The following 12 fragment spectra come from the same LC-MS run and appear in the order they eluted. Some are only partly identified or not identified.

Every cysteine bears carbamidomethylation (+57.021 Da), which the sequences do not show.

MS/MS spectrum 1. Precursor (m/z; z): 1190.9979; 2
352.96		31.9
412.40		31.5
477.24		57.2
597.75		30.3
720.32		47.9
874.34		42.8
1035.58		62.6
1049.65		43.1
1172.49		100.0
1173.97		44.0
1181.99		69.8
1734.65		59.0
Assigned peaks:
mz,ion
477.24,y5
720.32,y7
1172.49,y12
1181.99,parent-18^2+
Leading candidate: AASSGTTASEGSSDGSGNHNEGSTGR
ID confidence: weak, 60%

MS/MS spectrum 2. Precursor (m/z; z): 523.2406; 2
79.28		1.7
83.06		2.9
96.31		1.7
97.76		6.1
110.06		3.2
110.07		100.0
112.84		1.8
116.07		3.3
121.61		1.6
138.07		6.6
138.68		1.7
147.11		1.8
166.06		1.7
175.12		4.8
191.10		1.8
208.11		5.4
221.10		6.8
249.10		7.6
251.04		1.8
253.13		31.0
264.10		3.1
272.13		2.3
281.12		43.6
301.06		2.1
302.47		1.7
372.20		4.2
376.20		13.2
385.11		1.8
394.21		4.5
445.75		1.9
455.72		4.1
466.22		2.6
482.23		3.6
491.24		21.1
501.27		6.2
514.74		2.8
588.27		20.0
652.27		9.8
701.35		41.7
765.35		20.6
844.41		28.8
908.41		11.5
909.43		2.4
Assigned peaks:
mz,ion
147.11,y1
652.27,y5
908.41,y7
844.41,y7-64
249.10,b2-17
491.24,b4-18
110.07,imm H
Leading candidate: HQKDM(+15.99)NEK
ID confidence: strong, 90%
Modified residues: oxidation on M5 | Elemental formula: C41H68N14O16S | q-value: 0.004 | Order taken from the database: Q2-K3, D4-E7

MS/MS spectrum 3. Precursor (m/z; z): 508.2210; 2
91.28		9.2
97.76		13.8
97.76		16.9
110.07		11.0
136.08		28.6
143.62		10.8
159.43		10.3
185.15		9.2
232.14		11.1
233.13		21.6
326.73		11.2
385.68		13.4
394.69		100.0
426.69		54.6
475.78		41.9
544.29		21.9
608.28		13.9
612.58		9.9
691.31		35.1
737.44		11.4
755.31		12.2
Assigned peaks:
mz,ion
232.14,y2
608.28,y5
755.31,y6
426.69,y7^2+
544.29,y5-64
691.31,y6-64
394.69,y7-64^2+
233.13,a2
136.08,imm Y
Leading candidate: YPM(+15.99)TM(+15.99)QGR
ID confidence: very strong, 99%
Modified residues: oxidation on M3 and oxidation on M5 | Elemental formula: C41H66N12O14S2 | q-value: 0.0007 | Order taken from the database: T4-Q6, G7-R8

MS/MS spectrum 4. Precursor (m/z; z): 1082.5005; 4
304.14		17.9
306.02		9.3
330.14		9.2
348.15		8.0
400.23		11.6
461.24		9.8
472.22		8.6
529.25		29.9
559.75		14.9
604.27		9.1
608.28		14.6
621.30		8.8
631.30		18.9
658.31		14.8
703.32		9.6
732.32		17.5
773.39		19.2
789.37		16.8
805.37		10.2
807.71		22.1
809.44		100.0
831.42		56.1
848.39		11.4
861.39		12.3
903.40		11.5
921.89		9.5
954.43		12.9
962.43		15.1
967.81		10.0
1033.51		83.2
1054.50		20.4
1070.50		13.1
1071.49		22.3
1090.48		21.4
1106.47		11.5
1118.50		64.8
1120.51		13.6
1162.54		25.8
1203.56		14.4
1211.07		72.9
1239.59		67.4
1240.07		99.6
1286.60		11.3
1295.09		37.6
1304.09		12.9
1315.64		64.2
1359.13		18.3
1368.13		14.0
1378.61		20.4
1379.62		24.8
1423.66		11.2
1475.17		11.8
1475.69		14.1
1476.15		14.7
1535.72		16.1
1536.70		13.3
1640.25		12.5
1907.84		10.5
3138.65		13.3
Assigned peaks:
mz,ion
400.23,y3
773.39,y7
1033.51,y9
1315.64,y12
658.31,y12^2+
1535.72,y14
1070.50,y20^2+
1162.54,y22^2+
1211.07,y23^2+
807.71,y23^3+
1239.59,y24^2+
1475.17,y28^2+
304.14,b2
529.25,b4
789.37,b6
903.40,b8
1118.50,b10
559.75,b10^2+
608.28,b11^2+
1378.61,b12
861.39,b15^2+
1295.09,y25-17^2+
1359.13,y26-17^2+
1054.50,b10-64
472.22,SQQQ internal
604.27,PYSQQ internal
1379.62,b12 isotope
Leading candidate: M(+15.99)RPQPYGGTNPYSQQQGPPSGPQQGHGYPGQPYGSQTPQR
ID confidence: strong, 90%
Modified residues: oxidation on M1 | Elemental formula: C186H272N58O61S | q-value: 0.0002 | Order taken from the database: M1-R2, P3-Q4, P5-Y6, T9-N10, S13-Q15, P19-S20, G21-H26, G27-Y28, P29-Q31, P32-Y33, G34-T37, P38-R40

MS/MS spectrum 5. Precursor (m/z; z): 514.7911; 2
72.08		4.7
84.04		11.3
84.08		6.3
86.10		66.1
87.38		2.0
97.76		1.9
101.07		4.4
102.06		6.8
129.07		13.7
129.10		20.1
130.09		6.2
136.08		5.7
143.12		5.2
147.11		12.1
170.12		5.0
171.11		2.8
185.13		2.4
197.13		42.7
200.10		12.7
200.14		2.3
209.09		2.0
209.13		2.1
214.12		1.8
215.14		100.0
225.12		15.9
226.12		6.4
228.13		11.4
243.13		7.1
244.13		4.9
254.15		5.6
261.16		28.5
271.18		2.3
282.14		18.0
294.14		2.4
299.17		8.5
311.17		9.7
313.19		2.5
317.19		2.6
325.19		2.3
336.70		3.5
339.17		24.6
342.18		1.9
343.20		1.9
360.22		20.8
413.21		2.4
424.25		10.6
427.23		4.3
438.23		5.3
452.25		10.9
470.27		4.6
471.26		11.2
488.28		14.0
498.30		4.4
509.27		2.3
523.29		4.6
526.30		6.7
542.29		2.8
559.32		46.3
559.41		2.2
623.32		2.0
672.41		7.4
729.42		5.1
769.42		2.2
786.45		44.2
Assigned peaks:
mz,ion
147.11,y1
261.16,y2
360.22,y3
488.28,y4
559.32,y5
672.41,y6
336.70,y6^2+
729.42,y7
786.45,y8
243.13,b2
129.10,y1-18
130.09,y1-17
244.13,y2-17
343.20,y3-17
470.27,y4-18
471.26,y4-17
542.29,y5-17
769.42,y8-17
225.12,b2-18
282.14,b3-18
339.17,b4-18
452.25,b5-18
523.29,b6-18
102.06,a1
215.14,a2
143.12,IG-28 internal
171.11,IG internal
185.13,LA internal
200.10,AQ internal
200.14,QV-28 internal
214.12,VN internal
228.13,QV internal
299.17,AQV internal
313.19,LAQ internal
342.18,QVN internal
72.08,imm V
84.04,imm E-18
84.08,imm K-17
86.10,imm L/I
101.07,imm Q
Leading candidate: EIGGLAQVNK
ID confidence: very strong, 99%
Modified residues: none | Elemental formula: C44H77N13O15 | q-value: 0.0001 | Order taken from the database: E1-I2

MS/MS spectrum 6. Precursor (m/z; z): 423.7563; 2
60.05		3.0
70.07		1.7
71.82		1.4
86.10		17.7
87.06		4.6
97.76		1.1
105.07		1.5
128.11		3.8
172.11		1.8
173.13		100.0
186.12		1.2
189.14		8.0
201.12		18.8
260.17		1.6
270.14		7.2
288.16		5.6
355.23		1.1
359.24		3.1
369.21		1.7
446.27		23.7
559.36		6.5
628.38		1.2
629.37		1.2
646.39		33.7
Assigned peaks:
mz,ion
446.27,y4
559.36,y5
646.39,y6
201.12,b2
288.16,b3
628.38,y6-18
629.37,y6-17
270.14,b3-18
60.05,a1
173.13,a2
86.10,imm L/I
Leading candidate: SLSLLASR
ID confidence: strong, 90%
Modified residues: none | Elemental formula: C36H67N11O12 | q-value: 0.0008 | Order taken from the database: S1-L2, L5-R8

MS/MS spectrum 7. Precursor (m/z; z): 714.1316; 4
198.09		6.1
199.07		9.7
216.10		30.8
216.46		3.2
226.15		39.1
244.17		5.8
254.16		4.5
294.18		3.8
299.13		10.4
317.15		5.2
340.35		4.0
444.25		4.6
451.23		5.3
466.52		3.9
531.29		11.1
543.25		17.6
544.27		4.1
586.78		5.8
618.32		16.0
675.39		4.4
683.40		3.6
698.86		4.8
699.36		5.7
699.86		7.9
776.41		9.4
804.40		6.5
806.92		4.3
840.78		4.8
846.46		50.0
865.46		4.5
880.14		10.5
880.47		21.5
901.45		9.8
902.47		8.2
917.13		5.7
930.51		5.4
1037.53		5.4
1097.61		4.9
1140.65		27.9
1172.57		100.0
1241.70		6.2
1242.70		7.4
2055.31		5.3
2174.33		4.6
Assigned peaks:
mz,ion
444.25,y4
531.29,y5
618.32,y6
804.40,y7
901.45,y8
451.23,y8^2+
1172.57,y11
586.78,y11^2+
699.36,y13^2+
806.92,y15^2+
1037.53,y20^2+
776.41,y22^3+
846.46,y24^3+
880.14,y25^3+
216.10,b2
317.15,b3
1241.70,b12
254.16,y2-18
198.09,b2-18
199.07,b2-17
299.13,b3-18
226.15,PK internal
699.86,y13^2+ isotope
880.47,y25^3+ isotope
1242.70,b12 isotope
Leading candidate: NTTPLPRPPPGLTNPKPSSPWSSTAPR
ID confidence: strong, 90%
Modified residues: none | Elemental formula: C127H201N37O38 | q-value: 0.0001 | Order taken from the database: N1-T2, P4-L5, P6-R7, P8-L12, T13-N14, P15-K16, P17-S19, T24-R27

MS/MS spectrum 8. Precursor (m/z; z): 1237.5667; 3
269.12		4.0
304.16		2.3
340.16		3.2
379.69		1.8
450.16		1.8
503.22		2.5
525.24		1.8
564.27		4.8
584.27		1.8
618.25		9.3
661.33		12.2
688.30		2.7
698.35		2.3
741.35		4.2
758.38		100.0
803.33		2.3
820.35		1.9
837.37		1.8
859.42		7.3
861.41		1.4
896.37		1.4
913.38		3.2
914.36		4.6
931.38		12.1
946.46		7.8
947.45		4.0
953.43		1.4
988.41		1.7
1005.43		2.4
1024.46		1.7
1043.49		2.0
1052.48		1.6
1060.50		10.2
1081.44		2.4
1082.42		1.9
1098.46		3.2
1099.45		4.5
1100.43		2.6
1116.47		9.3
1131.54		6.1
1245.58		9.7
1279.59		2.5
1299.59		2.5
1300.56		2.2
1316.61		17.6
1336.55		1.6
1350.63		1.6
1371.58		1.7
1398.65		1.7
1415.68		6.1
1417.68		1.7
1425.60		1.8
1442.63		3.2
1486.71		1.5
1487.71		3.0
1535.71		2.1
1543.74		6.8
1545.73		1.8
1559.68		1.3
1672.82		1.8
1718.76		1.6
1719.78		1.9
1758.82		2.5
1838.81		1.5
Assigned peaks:
mz,ion
304.16,y2
564.27,y4
661.33,y5
758.38,y6
379.69,y6^2+
859.42,y7
946.46,y8
1060.50,y9
1131.54,y10
1245.58,y11
1316.61,y12
1415.68,y13
1486.71,y14
1543.74,y15
1758.82,y17
953.43,y18^2+
340.16,b4
525.24,b6
688.30,b7
803.33,b8
931.38,b10
988.41,b11
1116.47,b12
1300.56,b14
1371.58,b15
1442.63,b16
1718.76,b18
741.35,y6-17
1043.49,y9-17
1299.59,y12-17
1398.65,y13-17
913.38,b10-18
914.36,b10-17
1098.46,b12-18
1099.45,b12-17
1425.60,b16-17
269.12,PGN internal
450.16,SM(+15.99)SQ internal
503.22,PGNAY internal
584.27,PPPYE internal
618.25,PGNAYD internal
Leading candidate: GQPGNAYDGAGQPSAAYLSM(+15.99)SQGAVANANSTPPPYER
ID confidence: very strong, 99%
Modified residues: oxidation on M20 | Elemental formula: C157H236N46O57S | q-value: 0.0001 | Order taken from the database: G1-G4, N5-A6, G9-A10, P13-S14, Y17-L18, S21-Q22, P34-Y35, E36-R37

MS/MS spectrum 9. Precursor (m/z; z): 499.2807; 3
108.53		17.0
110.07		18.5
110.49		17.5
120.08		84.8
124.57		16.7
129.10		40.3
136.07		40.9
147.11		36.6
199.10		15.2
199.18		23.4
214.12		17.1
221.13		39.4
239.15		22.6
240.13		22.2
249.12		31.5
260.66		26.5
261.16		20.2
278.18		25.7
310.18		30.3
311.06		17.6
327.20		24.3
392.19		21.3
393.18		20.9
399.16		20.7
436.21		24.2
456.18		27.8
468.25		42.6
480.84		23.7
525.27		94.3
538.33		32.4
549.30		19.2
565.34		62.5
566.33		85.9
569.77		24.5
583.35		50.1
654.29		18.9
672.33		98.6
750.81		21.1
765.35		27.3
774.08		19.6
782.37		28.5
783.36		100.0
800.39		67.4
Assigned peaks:
mz,ion
147.11,y1
310.18,y2
468.25,y4
525.27,y5
672.33,y6
800.39,y7
583.35,b5
129.10,y1-18
782.37,y7-18
783.36,y7-17
392.19,y7-17^2+
239.15,b2-18
240.13,b2-17
120.08,b2-18^2+
565.34,b5-18
566.33,b5-17
214.12,VN internal
327.20,VNI internal
136.07,imm Y
Leading candidate: QKVNIIQFGTGYK
ID confidence: very strong, 99%
Modified residues: none | Elemental formula: C69H110N18O19 | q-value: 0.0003 | Order taken from the database: Q1-I5, T10-G11

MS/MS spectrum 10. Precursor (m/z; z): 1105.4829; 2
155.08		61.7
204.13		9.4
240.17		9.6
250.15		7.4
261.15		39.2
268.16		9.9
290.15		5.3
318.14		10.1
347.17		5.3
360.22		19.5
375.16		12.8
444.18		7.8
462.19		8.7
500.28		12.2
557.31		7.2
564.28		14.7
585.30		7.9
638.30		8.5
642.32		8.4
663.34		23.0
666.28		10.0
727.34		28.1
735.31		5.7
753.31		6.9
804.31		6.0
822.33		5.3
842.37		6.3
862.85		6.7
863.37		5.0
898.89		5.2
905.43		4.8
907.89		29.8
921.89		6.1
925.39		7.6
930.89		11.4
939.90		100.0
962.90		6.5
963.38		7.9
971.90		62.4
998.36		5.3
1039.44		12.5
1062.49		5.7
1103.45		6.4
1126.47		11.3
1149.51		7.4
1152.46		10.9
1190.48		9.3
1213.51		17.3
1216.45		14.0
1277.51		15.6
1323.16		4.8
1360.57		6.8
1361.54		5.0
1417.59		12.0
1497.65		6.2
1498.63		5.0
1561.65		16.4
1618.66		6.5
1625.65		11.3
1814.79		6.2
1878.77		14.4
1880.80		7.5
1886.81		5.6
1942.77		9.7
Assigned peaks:
mz,ion
204.13,y2
261.15,y3
360.22,y4
564.28,y6
727.34,y7
842.37,y8
1103.45,y11
1190.48,y12
1277.51,y13
1625.65,y17
1942.77,y20
971.90,y20^2+
155.08,b2
268.16,b3
585.30,b6
642.32,b7
500.28,y6-64
663.34,y7-64
1039.44,y11-64
1126.47,y12-64
1213.51,y13-64
1360.57,y14-64
1417.59,y15-64
1561.65,y17-64
939.90,y20-64^2+
962.90,y20-18^2+
963.38,y20-17^2+
250.15,b3-18
240.17,a3
557.31,a6
318.14,PGY internal
375.16,PGYG internal
462.19,PGYGS internal
Leading candidate: GPIPGYGSGFSSGGM(+15.99)DYGM(+15.99)VGGK
ID confidence: very strong, 99%
Modified residues: oxidation on M15 and oxidation on M19 | Elemental formula: C95H140N24O33S2 | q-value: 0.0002 | Order taken from the database: G1-P2, P4-Y6, S8-F10, G13-M15, G18-M19, G22-K23

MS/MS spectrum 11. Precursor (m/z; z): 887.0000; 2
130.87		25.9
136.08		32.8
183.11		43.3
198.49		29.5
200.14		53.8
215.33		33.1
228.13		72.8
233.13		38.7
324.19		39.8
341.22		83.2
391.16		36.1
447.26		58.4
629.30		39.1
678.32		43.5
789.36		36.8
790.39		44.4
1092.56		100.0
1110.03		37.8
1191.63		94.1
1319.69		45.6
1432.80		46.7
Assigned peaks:
mz,ion
1092.56,y10
1191.63,y11
1319.69,y12
228.13,b2
341.22,b3
324.19,b3-17
200.14,a2
Leading candidate: QVILQVGVINEAQFSK
ID confidence: strong, 90%
Modified residues: none | Elemental formula: C80H133N21O24 | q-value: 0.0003 | Order taken from the database: Q1-V2, G7-K16

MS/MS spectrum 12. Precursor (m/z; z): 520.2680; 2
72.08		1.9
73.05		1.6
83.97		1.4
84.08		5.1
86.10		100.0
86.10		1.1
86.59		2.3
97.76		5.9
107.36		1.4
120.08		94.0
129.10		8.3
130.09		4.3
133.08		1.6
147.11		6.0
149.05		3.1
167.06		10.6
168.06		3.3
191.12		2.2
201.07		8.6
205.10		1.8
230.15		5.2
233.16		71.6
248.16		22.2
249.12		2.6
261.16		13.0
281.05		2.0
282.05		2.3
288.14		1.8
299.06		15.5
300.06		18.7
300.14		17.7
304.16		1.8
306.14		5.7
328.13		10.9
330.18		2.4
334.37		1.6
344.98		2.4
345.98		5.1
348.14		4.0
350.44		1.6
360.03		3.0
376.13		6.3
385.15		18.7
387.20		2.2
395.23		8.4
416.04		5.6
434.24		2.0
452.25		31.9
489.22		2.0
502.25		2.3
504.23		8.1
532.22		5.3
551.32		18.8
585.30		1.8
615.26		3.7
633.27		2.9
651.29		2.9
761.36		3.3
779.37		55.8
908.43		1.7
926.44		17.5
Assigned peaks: none made
Leading candidate: none found

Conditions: The biological material was derived from Homo sapiens. The study asks which intracellular pathways PD1 engagement targets in primary human T cells, using phosphoproteomics and PKCθ co-immunoprecipitation. These runs are PKCθ immunoprecipitates from CD4 T cells triggered with TCR-stimulatory beads carrying PDL1 (PD1 triggering) or a control protein (TACI). CD4 T cells lysed in Triton buffer; anti-PKCθ immunoprecipitation on protein G beads; 1D SDS-PAGE, 6 gel regions in-gel trypsin digested; nanoLC C18 40 cm, Q Exactive Plus DDA top10 HCD; fractions merged in search. Experimental condition: material: primary CD4 T cells; extract: anti-PKCθ immunoprecipitation. Peptides were produced with trypsin as the protease.